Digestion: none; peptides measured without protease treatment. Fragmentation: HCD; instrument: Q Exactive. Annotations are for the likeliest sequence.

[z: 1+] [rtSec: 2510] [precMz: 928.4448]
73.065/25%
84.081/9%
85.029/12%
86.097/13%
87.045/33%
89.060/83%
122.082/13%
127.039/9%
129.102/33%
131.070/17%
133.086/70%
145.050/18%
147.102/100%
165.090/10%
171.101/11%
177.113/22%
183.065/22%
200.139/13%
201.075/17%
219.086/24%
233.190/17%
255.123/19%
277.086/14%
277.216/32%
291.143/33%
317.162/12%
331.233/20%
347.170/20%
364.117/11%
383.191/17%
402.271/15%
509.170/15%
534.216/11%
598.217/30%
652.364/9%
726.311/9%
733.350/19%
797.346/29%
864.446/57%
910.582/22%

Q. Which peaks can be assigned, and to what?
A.
331.233	y3
402.271	y4
652.364	y6
277.086	b2
364.117	b3
598.217	b5
726.311	b6
797.346	b7
509.170	b4-18
534.216	b5-64
733.350	b7-64
864.446	prec-64
84.081	K-17 immonium
86.097	L/I immonium

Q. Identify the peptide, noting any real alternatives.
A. M(+15.99)ESYAKAL, 0.99

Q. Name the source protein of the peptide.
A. T-complex protein 1 subunit beta (CCT2, P78371), residues 436 to 443.